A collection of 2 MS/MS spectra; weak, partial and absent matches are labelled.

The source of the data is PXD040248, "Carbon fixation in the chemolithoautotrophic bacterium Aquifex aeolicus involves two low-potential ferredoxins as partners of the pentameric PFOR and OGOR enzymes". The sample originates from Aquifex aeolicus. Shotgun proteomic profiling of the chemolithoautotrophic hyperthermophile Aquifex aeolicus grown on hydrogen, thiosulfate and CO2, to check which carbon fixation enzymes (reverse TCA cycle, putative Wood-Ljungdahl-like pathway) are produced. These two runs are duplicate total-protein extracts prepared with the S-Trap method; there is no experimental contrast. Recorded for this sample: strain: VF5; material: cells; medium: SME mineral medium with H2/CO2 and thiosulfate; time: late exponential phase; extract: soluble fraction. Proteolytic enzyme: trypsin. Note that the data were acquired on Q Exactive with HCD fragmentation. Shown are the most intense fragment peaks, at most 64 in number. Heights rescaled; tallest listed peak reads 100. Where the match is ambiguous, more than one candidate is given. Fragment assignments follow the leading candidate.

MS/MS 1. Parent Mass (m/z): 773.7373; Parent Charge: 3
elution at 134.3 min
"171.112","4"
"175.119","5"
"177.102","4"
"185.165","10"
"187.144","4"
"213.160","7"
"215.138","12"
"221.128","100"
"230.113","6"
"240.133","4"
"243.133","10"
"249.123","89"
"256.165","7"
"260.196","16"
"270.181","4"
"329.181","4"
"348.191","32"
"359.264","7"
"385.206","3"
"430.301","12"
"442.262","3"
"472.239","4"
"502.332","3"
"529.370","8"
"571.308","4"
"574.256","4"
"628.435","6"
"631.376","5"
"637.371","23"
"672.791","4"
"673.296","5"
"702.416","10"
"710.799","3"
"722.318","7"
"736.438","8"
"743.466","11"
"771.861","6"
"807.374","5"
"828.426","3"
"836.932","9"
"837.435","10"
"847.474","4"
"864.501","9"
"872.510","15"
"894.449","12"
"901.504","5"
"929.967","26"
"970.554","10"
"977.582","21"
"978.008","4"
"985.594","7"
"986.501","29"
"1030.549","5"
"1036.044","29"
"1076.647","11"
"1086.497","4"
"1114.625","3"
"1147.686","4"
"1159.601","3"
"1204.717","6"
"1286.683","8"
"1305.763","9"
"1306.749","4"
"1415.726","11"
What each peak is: VA internal (171.112), VL-CO internal (185.165), VL internal (213.160), EL-CO internal (215.138), a2 (221.128), EL internal (243.133), b2 (249.123), y2 (260.196), VVA internal (270.181), b3 (348.191), y3 (359.264), DVVA internal (385.206), y4 (430.301), y5 (529.370), y6 (628.435), y7 (743.466), y14-NH3++ (828.426), y14++ (836.932), y14++ isotope (837.435), y8 (872.510), y15++ (894.449), y16++ (929.967), y9 (985.594), y17++ (986.501), y18++ (1036.044), y10 (1114.625), y11 (1286.683), y12 (1415.726)
Plausible peptides:
1) TFVLADEKED[+57.0215]ELEDVVAVLK, favoured
2) TFVLADEKEDE[+57.0215]LEDVVAVLK, outside chance
The site of the modification is ambiguous.
Precursor neutral mass: 2318.190 Da

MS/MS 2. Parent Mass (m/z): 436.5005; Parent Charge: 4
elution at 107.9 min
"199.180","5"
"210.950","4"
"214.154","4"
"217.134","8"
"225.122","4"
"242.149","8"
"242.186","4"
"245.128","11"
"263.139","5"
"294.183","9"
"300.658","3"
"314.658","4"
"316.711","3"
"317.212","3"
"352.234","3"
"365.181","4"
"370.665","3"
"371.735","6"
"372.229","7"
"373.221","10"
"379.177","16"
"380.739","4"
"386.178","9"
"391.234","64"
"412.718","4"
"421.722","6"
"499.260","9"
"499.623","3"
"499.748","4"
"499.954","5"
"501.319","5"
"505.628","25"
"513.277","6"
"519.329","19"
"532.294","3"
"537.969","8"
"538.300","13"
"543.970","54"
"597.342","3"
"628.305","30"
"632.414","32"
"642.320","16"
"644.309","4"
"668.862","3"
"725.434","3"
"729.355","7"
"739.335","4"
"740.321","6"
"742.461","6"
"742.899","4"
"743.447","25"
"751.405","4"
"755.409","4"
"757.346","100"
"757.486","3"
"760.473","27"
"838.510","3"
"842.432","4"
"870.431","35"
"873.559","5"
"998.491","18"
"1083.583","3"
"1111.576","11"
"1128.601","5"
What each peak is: IQ-CO internal (214.154), PF-CO internal (217.134), IQ internal (242.149), LK internal (242.186), PF internal (245.128), y2 (294.183), y5++ (316.711), y6-NH3++ (372.229), y3-H2O (373.221), y6++ (380.739), N[+0.9840]NR internal (386.178), y3 (391.234), b4 (499.260), y4-H2O (501.319), y12+++ (505.628), NRLE internal (513.277), y4 (519.329), y13+++ (543.970), y5 (632.414), y6-NH3 (743.447), y6 (760.473), a7 (842.432), b7 (870.431), y7 (873.559), a9 (1083.583), b9 (1111.576)
Plausible peptides:
1) IN[+0.9840]NRLEEIQLKPFK, uncertain
2) INN[+0.9840]RLEEIQLKPFK, uncertain
The site of the modification is ambiguous.
Precursor neutral mass: 1741.973 Da